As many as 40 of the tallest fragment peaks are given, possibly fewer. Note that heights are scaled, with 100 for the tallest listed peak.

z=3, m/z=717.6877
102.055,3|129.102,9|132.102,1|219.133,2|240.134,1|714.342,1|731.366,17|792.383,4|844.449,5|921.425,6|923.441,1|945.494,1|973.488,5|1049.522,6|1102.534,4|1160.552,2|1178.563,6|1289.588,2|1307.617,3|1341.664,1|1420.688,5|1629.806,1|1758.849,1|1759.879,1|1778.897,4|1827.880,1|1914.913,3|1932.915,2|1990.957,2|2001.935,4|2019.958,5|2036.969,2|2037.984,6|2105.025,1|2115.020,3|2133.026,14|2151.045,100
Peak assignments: 132.102: y(1); 219.133: y(2); 792.383: y(7); 921.425: y(8); 1049.522: y(9); 1178.563: y(10); 1420.688: y(12); 731.366: b(7); 844.449: b(8); 973.488: b(9); 1102.534: b(10); 1629.806: b(14); 1758.849: b(15); 923.441: b(16)(2+); 1932.915: b(17); 2019.958: b(18); 1160.552: y(10)-H2O; 1289.588: y(11)-H2O; 714.342: b(7)-NH3; 1341.664: b(12)-H2O; 1827.880: b(16)-H2O; 1914.913: b(17)-H2O; 2001.935: b(18)-H2O; 945.494: a(9); 2151.045: precursor; 102.055: E immonium
Candidates, best first:
- RLASTSDIEEKENRESSSL: 99%
Calculated mass: 2150.0451 Da; Error: -1.8 ppm; Intensity explained: 81%; Cleavages seen: 11 of 18; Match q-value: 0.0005; Taxon: Mus musculus; Order not shown by the fragments: R1-D7, N13-R14

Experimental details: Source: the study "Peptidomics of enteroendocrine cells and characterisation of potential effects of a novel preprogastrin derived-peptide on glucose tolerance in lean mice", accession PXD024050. The sample comes from Mus musculus. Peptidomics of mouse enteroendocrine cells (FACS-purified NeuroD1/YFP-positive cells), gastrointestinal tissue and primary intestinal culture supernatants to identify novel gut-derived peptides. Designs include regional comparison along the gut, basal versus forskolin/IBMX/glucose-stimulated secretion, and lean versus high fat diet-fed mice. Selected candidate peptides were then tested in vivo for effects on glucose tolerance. Enzyme field: none; sample not digested. Measurements were performed with Q Exactive as the instrument.